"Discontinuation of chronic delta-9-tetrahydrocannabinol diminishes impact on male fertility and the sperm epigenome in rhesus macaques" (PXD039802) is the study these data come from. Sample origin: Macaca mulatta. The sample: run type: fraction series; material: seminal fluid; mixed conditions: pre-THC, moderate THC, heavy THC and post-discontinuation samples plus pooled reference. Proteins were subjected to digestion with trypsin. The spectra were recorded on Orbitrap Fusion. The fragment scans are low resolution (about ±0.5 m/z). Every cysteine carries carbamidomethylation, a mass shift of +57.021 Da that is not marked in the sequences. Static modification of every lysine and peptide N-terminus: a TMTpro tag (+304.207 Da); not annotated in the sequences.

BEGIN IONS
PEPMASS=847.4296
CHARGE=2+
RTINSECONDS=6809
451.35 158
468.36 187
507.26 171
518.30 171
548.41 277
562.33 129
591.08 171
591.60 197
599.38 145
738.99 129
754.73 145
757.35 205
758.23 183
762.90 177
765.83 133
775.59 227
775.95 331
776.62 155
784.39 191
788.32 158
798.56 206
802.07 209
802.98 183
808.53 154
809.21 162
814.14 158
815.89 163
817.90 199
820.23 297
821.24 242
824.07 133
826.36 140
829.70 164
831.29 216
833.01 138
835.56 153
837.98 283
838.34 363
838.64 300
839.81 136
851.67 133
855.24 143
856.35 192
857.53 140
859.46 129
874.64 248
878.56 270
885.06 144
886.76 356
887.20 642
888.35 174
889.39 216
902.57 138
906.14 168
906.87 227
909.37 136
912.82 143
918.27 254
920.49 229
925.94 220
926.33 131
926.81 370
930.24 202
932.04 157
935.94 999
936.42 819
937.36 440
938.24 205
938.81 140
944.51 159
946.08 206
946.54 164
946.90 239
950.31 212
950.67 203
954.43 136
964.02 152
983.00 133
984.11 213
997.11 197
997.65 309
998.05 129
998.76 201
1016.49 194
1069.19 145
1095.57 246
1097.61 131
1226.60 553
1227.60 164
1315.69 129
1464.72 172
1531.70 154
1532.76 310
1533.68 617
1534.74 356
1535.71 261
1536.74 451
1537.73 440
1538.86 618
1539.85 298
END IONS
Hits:
* YMSAVCWLFGR (probable, 90%)
Mods: only the fixed ones
Chemical formula: C72[13C]7H117N17[15N]2O18S2
Calculated monoisotopic mass: 1692.8441 Da
Mass error: +0.3 ppm
Explained intensity: 11%
Backbone bonds with an ion: 6 of 10
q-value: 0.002
Precursor neutral mass: 1692.845 Da
Residues whose order the peaks leave open: S3-A4, W7-L8, F9-R11
What each peak is: 468.36 (b1), 548.41 (y9²⁺), 599.38 (b2), 757.35 (b4), 838.64 (parent-H2O²⁺), 856.35 (b5), 1016.49 (b6), 1095.57 (y9), 1226.60 (y10), 1227.60 (y10 isotope), 1315.69 (b8)